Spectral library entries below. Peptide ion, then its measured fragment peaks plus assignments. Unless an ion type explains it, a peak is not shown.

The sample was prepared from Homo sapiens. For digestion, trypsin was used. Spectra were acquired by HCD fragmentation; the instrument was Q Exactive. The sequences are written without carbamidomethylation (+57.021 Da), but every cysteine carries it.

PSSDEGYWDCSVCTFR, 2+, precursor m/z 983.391
* 120.082|12 (F immonium)
* 136.077|10 (Y immonium)
* 157.098|12 (a_2)
* 167.083|10 (b_2-18)
* 175.120|29 (y_1)
* 185.093|27 (b_2)
* 254.115|25 (b_3-18)
* 272.125|15 (b_3)
* 387.151|56 (b_4)
* 423.237|11 (y_3)
* 516.196|15 (b_5)
* 583.264|37 (y_4)
* 708.283|39 (a_7)
* 736.276|13 (b_7)
* 769.366|11 (y_6)
* 929.394|77 (y_7)
* 1044.430|100 (y_8)
* 1230.505|99 (y_9)
* 1393.552|26 (y_10)
* 1450.581|50 (y_11)
Reliability: 0.99

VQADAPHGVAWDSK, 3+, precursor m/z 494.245
* 101.071|19 (Q immonium)
* 110.072|88 (H immonium)
* 129.103|100 (y_1-18)
* 130.087|32 (y_1-17)
* 143.119|20 (int. VA-28)
* 147.113|60 (y_1)
* 157.098|8 (int. GV)
* 159.092|8 (W immonium)
* 171.113|7 (int. VA)
* 187.072|7 (int. AD)
* 211.109|26 (b_2-17)
* 216.135|21 (y_2-18)
* 228.135|34 (b_2)
* 234.145|93 (y_2)
* 235.121|8 (int. PH)
* 349.173|7 (y_3)
* 450.221|24 (y_8^2)
* 489.739|16 (y_9-18^2)
* 498.753|34 (y_9^2)
* 535.255|7 (y_4)
* 606.293|9 (y_5)
* 627.299|9 (y_12^2)
* 682.823|9 (y_13-17^2)
* 705.364|8 (y_6)
* 719.361|7 (b_7)
* 762.380|47 (y_7)
* 899.445|11 (y_8)
* 996.480|22 (y_9)
Reliability: 0.99

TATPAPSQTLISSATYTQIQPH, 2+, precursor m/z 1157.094
* 101.072|6 (Q immonium)
* 110.072|5 (H immonium)
* 141.103|4 (int. PA-28)
* 156.077|25 (y_1)
* 169.098|7 (int. PA)
* 173.093|13 (b_2)
* 199.109|5 (int. TP)
* 230.114|6 (int. QT)
* 235.119|29 (y_2-18)
* 253.130|100 (y_2)
* 270.146|12 (int. ATP)
* 274.140|12 (b_3)
* 295.141|13 (int. PSQ-18)
* 313.151|18 (int. PSQ)
* 353.183|6 (b_4-18)
* 363.176|14 (y_3-18)
* 364.164|17 (y_3-17)
* 381.189|6 (y_3)
* 414.196|5 (int. PSQT)
* 424.219|15 (b_5-18)
* 442.230|14 (b_5)
* 481.239|6 (int. PAPSQ)
* 494.272|4 (y_4)
* 527.282|23 (int. PSQTL)
* 640.366|6 (int. PSQTLI)
* 723.379|15 (y_6)
* 927.471|5 (y_17-18^2)
* 936.469|15 (y_17^2)
* 987.487|20 (y_8)
* 1020.512|16 (y_19^2)
* 1058.523|14 (y_9)
* 1145.542|18 (y_10)
* 1215.573|4 (y_11-17)
* 1232.591|46 (y_11)
* 1345.677|23 (y_12)
* 1458.754|6 (y_13)
* 1559.788|7 (y_14)
* 1871.923|5 (y_17)
Reliability: 0.99